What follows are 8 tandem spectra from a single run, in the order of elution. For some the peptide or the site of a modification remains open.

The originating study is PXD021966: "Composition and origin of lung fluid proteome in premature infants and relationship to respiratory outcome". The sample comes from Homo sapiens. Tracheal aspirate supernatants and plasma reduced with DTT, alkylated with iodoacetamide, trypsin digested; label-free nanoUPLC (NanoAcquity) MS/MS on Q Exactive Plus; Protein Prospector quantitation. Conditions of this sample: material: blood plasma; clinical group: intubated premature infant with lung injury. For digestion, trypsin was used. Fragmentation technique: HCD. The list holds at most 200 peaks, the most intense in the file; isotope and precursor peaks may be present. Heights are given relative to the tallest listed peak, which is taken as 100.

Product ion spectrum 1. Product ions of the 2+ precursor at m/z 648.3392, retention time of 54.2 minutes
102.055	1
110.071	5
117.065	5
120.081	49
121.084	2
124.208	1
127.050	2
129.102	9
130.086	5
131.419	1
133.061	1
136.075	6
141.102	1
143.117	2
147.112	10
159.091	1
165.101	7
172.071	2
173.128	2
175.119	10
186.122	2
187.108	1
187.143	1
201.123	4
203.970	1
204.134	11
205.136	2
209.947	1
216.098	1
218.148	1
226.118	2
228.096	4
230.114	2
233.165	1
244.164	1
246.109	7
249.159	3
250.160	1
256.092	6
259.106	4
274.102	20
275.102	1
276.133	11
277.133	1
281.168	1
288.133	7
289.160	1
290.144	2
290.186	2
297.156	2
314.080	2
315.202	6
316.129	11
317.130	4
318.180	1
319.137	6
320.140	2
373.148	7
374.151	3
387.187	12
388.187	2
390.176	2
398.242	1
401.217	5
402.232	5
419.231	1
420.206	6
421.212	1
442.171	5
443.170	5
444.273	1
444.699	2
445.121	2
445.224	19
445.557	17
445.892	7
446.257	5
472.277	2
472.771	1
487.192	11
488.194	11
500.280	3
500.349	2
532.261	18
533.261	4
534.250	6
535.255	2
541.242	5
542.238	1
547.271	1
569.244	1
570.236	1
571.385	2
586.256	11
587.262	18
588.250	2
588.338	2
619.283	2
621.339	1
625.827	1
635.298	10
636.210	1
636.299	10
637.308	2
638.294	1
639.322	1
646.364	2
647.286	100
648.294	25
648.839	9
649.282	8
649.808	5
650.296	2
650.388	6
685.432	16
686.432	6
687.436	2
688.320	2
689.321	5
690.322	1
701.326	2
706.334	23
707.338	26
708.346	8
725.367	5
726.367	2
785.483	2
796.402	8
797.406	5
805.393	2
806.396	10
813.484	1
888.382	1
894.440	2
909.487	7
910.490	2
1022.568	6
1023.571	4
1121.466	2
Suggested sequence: [+57.0215]-SEILAHWSPAK
Match probability: 50%
Alternatives: SE[+57.0215]ILAHWSPAK, probability 20%
These differ only in where the modification sits.
Matched peaks (first sequence): imm E 102.055; imm H 110.071; a1 117.065; y1-H2O 129.102; y1-NH3 130.086; y1 147.112; imm W 159.091; y2-NH3 201.123; y2 218.148; a2 246.109; b2-H2O 256.092; b2 274.102; y3 315.202; b3 387.187; b3 isotope 388.187; y4 402.232; a4 472.277; b4 500.280; p-H2O 2+ 639.322; y6 725.367; y6 isotope 726.367; y7 796.402; y7 isotope 797.406; b7 894.440; y8 909.487; y8 isotope 910.490; y9 1022.568; y9 isotope 1023.571

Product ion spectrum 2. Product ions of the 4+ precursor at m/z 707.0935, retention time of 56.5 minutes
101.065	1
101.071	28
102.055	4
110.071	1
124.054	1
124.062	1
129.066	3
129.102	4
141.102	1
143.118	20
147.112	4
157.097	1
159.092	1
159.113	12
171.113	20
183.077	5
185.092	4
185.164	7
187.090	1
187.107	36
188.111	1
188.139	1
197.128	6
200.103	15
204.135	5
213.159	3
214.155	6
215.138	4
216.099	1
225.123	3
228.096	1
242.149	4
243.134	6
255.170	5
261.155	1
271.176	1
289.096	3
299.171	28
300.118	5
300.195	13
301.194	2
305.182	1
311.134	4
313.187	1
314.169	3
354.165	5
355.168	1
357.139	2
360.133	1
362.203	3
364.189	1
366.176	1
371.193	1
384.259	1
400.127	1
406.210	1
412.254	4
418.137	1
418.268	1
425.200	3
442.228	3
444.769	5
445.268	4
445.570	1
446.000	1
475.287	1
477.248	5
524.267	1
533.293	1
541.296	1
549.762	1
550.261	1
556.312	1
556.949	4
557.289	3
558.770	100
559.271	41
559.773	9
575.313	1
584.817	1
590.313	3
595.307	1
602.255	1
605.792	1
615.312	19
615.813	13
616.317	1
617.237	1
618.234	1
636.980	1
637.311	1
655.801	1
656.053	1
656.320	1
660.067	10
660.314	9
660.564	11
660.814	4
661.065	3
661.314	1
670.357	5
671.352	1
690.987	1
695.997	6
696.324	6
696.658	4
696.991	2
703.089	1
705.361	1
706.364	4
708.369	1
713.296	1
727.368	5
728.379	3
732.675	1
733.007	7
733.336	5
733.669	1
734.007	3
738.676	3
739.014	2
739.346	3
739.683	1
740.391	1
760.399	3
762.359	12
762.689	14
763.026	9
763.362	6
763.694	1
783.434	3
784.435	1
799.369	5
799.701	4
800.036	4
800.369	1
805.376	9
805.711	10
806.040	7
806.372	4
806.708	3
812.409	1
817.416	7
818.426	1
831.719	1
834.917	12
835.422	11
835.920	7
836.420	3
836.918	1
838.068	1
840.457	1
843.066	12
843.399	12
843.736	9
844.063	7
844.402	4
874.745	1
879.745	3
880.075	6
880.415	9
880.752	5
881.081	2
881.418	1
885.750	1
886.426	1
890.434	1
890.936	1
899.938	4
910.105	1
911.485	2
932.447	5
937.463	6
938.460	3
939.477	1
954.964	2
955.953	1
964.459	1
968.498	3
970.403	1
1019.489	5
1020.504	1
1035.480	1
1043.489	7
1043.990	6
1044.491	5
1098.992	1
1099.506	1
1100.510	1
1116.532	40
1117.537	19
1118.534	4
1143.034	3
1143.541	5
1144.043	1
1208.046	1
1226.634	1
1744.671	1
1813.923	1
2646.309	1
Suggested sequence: not identified

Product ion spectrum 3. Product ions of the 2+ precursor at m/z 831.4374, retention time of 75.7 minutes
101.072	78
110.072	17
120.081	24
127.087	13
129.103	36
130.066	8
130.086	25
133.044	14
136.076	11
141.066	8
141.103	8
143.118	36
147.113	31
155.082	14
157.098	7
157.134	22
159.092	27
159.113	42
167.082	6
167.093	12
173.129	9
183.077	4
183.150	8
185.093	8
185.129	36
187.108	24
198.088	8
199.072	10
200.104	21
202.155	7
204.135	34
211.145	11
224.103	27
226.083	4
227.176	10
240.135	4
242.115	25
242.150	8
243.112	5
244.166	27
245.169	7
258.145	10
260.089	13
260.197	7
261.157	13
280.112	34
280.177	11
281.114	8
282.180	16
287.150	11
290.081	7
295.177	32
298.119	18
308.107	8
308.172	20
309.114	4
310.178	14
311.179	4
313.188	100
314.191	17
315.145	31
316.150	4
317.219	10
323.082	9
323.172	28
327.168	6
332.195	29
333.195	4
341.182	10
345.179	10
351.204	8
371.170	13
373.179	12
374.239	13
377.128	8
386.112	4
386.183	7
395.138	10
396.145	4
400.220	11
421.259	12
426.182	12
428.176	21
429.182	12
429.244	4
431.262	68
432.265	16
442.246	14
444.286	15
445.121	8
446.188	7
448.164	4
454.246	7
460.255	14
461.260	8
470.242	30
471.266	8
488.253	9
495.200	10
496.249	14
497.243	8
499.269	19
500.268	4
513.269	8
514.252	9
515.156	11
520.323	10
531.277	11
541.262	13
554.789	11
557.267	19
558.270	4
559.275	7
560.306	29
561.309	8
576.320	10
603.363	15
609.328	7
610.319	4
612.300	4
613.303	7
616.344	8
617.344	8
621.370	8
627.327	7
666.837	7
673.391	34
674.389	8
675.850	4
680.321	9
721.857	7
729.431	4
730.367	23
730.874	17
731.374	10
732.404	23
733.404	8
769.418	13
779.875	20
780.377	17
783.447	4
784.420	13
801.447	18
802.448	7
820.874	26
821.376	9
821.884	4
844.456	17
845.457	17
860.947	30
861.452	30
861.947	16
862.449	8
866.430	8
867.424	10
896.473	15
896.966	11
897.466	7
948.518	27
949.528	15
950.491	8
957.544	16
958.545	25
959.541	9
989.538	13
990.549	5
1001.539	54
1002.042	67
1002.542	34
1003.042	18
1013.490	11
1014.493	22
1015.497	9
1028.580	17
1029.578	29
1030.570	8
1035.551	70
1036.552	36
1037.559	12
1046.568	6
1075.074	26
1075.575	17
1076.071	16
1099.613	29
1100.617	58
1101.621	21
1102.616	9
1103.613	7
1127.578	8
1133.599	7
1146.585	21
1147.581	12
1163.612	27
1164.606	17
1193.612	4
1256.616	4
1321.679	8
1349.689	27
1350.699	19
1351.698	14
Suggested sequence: IAQWQSFQLE[+57.0215]GGLK
Match probability: 30%
Alternatives: IAQWQSFQLEGGLK[+57.0215], probability 15%
These differ only in where the modification sits.
Matched peaks (first sequence): imm Q 101.072; imm F 120.081; y1-H2O 129.103; y1-NH3 130.086; y1 147.113; a2 157.134; imm W 159.092; b2 185.129; y2 260.197; b3-H2O 295.177; b3 313.188; b3 isotope 314.191; y3 317.219; y4 374.239; internal-AQW 386.183; b4 499.269; y5 560.306; y5 isotope 561.309; b5 627.327; y11-NH3 2+ 666.837; y6 673.391; y6 isotope 674.389; y12-H2O 2+ 730.367; y12-H2O 2+ isotope 730.874; y12-H2O 2+ 2nd isotope 731.374; y7-NH3 784.420; y7 801.447; y7 isotope 802.448; y8 948.518; y8 isotope 949.528; y9 1035.551; y9 isotope 1036.552; y9 2nd isotope 1037.559; y10-NH3 1146.585; y10-NH3 isotope 1147.581; y10 1163.612; y10 isotope 1164.606; y11 1349.689; y11 isotope 1350.699; y11 2nd isotope 1351.698

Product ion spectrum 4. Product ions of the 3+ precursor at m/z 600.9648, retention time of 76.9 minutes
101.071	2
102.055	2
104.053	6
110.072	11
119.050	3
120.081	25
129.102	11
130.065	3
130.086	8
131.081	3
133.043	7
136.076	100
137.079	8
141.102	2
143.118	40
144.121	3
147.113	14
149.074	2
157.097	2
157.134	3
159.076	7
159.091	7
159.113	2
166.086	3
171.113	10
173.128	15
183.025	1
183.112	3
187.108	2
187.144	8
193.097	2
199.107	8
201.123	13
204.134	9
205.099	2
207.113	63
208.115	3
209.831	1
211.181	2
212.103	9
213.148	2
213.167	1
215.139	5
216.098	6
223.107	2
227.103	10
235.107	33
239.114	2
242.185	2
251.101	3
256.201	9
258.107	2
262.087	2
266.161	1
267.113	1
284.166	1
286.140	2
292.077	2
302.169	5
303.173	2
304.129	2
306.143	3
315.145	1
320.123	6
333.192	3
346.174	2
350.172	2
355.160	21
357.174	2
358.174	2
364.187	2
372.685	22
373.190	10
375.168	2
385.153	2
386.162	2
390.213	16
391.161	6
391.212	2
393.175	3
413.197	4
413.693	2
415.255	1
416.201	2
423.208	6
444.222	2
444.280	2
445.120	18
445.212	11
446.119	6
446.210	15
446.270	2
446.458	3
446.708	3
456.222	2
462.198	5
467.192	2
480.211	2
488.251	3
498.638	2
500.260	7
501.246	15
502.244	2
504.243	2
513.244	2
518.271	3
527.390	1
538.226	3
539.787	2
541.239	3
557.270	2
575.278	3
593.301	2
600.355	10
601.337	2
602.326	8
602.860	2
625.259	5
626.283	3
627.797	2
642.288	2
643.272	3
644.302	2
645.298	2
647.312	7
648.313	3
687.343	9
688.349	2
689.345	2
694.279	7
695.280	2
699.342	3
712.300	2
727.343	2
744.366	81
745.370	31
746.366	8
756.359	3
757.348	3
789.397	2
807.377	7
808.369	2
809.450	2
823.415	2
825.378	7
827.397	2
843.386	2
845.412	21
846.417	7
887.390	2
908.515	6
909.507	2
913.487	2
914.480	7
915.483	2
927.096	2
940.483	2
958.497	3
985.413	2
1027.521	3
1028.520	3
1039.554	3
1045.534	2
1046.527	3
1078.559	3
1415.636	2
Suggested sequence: not identified

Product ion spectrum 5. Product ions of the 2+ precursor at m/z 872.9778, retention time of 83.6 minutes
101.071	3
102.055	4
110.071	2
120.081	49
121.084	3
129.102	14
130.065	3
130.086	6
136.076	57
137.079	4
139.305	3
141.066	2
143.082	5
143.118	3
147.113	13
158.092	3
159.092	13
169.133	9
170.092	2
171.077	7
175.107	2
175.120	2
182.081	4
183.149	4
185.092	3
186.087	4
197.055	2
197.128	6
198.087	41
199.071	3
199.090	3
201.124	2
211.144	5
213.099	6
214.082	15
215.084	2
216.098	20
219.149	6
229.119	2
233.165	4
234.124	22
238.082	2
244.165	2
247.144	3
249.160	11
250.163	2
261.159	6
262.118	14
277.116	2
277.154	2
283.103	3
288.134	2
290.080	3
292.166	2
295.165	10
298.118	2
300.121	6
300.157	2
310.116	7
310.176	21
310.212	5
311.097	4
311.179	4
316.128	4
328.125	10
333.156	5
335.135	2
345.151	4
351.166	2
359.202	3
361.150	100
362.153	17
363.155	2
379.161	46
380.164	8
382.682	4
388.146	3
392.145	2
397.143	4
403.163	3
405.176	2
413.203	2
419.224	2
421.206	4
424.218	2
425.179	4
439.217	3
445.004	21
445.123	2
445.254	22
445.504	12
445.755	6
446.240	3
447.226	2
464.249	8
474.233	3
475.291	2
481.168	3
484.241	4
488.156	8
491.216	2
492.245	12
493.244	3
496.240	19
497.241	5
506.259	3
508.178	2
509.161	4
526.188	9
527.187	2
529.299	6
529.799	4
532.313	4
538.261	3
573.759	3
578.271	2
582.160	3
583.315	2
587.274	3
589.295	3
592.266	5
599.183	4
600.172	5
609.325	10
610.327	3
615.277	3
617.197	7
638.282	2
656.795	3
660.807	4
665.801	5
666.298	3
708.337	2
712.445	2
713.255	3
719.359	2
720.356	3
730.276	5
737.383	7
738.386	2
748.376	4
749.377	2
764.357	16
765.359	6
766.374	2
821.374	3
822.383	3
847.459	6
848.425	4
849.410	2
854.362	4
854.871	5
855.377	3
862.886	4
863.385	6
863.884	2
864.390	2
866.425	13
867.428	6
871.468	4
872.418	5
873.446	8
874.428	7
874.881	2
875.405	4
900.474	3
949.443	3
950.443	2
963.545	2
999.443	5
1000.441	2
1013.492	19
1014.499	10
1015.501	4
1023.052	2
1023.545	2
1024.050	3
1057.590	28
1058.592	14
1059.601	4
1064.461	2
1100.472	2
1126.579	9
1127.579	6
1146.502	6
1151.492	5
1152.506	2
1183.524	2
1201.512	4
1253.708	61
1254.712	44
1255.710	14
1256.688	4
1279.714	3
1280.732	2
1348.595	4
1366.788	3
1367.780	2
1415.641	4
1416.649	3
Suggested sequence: [+57.0215]-GTYIPVPIVSELQSGK
Match probability: 75%
Matched peaks: imm Q 101.071; imm E 102.055; y1-H2O 129.102; y1-NH3 130.086; imm Y 136.076; imm Y isotope 137.079; y1 147.113; b2-H2O 198.087; b2-H2O isotope 199.090; b2 216.098; internal-IPV 310.212; a3 351.166; b3-H2O 361.150; b3-H2O isotope 362.153; b3-H2O 2nd isotope 363.155; b3 379.161; b3 isotope 380.164; y4 419.224; a4 464.249; b4-H2O 474.233; b4 492.245; b4 isotope 493.244; y10 2+ 529.299; y10 2+ isotope 529.799; y5 532.313; b5 589.295; y7 748.376; y7 isotope 749.377; y8 847.459; y10 1057.590; y10 isotope 1058.592; y10 2nd isotope 1059.601; y12 1253.708; y12 isotope 1254.712; y12 2nd isotope 1255.710; y13 1366.788; y13 isotope 1367.780

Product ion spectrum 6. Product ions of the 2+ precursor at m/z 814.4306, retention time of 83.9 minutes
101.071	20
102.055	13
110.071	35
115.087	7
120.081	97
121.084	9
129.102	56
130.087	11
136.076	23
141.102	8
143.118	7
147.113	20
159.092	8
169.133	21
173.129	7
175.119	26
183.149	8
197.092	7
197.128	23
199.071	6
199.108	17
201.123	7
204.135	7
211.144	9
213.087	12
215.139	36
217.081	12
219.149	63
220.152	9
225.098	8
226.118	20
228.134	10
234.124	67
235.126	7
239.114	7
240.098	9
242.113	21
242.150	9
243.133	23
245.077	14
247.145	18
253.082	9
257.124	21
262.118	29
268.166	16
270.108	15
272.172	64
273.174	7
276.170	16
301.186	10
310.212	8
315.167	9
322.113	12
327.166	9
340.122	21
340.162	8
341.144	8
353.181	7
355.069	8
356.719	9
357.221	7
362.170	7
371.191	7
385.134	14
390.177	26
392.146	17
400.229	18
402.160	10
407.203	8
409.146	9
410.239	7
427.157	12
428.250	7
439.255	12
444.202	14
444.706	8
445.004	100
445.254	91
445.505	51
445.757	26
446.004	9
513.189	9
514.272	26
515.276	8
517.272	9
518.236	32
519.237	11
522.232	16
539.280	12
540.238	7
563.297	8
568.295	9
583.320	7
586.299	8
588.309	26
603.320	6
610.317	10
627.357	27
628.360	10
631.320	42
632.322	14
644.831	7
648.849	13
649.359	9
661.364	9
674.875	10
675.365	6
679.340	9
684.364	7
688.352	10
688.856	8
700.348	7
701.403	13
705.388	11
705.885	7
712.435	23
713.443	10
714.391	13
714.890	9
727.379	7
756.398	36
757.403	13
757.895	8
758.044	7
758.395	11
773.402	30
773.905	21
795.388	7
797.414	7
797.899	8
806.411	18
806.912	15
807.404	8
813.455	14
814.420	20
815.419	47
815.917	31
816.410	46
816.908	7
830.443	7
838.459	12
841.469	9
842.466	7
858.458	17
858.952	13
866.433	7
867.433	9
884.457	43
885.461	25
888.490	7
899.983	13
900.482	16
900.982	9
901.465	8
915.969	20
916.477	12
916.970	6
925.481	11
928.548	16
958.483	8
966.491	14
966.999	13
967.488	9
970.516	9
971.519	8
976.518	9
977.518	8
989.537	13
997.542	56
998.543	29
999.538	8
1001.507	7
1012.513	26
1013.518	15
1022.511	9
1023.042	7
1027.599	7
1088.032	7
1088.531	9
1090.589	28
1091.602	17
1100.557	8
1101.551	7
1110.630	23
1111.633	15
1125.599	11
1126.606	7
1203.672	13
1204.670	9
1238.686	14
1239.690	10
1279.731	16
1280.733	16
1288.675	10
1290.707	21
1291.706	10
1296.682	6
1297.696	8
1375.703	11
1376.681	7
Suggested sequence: [+57.0215]-GFQQLLQELNQPR
Match probability: 75%
Matched peaks: imm Q 101.071; imm E 102.055; imm F 120.081; imm F isotope 121.084; y1 175.119; a2 234.124; a2 isotope 235.126; b2 262.118; y2 272.172; y2 isotope 273.174; internal-NQP 340.162; internal-LQE-H2O 353.181; internal-LQE 371.191; b3 390.177; y3 400.229; y4 514.272; y4 isotope 515.276; b4 518.236; b4 isotope 519.237; y5 627.357; y5 isotope 628.360; b5 631.320; b5 isotope 632.322; y11-H2O 2+ 674.875; y11-NH3 2+ 675.365; b6-NH3 727.379; y6 756.398; y6 isotope 757.403; y7-NH3 867.433; y7 884.457; y7 isotope 885.461; y8 997.542; y8 isotope 998.543; b8 1001.507; y9 1110.630; y9 isotope 1111.633; y10 1238.686; y10 isotope 1239.690

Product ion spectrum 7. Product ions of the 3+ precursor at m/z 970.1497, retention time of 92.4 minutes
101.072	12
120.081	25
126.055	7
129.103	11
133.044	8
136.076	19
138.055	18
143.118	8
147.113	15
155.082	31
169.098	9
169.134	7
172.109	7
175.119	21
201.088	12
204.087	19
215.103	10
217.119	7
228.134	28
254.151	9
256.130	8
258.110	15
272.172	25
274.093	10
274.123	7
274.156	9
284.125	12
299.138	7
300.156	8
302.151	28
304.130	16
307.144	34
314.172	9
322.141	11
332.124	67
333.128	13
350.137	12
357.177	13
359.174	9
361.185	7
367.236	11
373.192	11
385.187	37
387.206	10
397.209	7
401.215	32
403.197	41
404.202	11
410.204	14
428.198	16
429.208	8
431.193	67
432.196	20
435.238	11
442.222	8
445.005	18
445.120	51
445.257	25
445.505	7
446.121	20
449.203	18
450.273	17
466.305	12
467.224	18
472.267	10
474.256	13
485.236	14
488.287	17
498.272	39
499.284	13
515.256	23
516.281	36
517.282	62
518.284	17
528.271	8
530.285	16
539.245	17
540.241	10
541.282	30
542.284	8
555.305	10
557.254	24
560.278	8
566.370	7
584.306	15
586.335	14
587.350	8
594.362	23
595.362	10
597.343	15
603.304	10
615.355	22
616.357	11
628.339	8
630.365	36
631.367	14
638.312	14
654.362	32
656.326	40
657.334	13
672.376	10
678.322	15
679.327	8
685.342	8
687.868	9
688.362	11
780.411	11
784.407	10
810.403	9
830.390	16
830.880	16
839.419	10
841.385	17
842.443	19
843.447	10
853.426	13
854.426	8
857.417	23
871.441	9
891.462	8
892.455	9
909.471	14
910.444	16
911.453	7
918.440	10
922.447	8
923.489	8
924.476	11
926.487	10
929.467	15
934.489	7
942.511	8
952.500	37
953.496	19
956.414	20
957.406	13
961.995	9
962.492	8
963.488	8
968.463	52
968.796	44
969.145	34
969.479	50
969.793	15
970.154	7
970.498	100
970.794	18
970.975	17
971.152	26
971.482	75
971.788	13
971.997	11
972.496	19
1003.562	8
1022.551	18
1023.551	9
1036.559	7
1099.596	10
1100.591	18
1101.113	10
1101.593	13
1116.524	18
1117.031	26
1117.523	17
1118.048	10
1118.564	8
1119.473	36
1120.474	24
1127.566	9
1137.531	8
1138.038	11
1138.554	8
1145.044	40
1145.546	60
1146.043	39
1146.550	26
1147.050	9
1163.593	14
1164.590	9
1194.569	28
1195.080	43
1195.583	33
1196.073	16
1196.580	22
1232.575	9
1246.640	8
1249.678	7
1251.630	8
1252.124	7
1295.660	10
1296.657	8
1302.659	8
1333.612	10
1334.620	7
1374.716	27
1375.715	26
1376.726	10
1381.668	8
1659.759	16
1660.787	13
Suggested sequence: EAVQEVPVGLVQPASATLYDYYNPER
Match probability: 99%
Matched peaks: imm Q 101.072; imm Y 136.076; y1 175.119; b2 201.088; b3 300.156; y3 401.215; b4-H2O 410.204; y4 515.256; b5-H2O 539.245; b5 557.254; b6-H2O 638.312; b6 656.326; b6 isotope 657.334; y5 678.322; y5 isotope 679.327; y14 2+ 830.390; y6 841.385; b9-H2O 891.462; b9-NH3 892.455; b9 909.471; y7 956.414; p 3+ 970.154; b10 1022.551; b10 isotope 1023.551; y20-H2O 2+ 1118.048; y20-NH3 2+ 1118.564; y8 1119.473; y8 isotope 1120.474; y9 1232.575; b12 1249.678; y10 1333.612; y10 isotope 1334.620; y14 1659.759

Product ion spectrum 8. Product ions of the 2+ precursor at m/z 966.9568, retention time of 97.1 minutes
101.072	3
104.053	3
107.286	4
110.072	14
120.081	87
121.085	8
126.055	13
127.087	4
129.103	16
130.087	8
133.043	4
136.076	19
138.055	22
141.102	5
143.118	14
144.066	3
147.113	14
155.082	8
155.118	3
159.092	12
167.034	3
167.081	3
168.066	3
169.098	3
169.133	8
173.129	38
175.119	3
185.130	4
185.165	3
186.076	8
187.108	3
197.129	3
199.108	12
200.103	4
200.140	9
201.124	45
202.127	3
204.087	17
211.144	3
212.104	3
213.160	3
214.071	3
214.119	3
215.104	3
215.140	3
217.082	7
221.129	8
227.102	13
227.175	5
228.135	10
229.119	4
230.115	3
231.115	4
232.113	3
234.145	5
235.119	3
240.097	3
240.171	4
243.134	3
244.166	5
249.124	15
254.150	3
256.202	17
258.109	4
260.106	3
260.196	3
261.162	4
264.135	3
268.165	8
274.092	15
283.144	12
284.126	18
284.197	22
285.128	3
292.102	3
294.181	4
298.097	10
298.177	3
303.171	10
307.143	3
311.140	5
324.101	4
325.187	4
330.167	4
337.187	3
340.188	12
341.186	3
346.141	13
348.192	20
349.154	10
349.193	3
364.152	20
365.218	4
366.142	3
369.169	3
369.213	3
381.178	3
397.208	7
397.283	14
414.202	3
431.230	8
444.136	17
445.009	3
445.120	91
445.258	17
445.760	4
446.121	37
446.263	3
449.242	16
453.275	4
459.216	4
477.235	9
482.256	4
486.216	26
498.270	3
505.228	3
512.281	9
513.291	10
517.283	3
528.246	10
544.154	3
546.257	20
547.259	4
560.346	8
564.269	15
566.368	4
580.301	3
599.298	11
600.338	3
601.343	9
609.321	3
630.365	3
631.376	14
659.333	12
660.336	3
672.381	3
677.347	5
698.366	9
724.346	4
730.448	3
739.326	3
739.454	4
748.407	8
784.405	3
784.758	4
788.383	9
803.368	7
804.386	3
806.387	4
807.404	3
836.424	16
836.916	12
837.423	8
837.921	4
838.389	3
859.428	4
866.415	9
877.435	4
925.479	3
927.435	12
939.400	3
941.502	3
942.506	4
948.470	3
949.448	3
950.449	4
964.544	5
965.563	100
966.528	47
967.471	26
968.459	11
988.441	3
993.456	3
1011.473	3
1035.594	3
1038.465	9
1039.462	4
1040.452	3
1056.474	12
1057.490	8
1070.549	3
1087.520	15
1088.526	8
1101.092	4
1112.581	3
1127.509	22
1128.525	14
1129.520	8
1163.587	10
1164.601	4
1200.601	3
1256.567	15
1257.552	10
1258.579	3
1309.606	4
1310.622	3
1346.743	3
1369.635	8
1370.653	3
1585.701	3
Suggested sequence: SLFTDLEAENDVLHC[+57.0215]VA
Match probability: 99%
Matched peaks: imm H 110.072; imm F 120.081; imm F isotope 121.085; imm C(cam) 133.043; a2 173.129; b2 201.124; b2 isotope 202.127; internal-TDL 330.167; internal-FTD-H2O 346.141; b3 348.192; y3 349.154; b3 isotope 349.193; internal-FTD 364.152; b4-H2O 431.230; b4 449.242; internal-LFTD 477.235; y4 486.216; b5-H2O 546.257; b5-H2O isotope 547.259; b5 564.269; y5 599.298; b6-H2O 659.333; b6-H2O isotope 660.336; b6 677.347; y6 698.366; b7-H2O 788.383; b7 806.387; b8-H2O 859.428; b8 877.435; y8 927.435; y9-H2O 1038.465; y9-H2O isotope 1039.462; y9 1056.474; y10 1127.509; y11 1256.567; y12 1369.635; y14 1585.701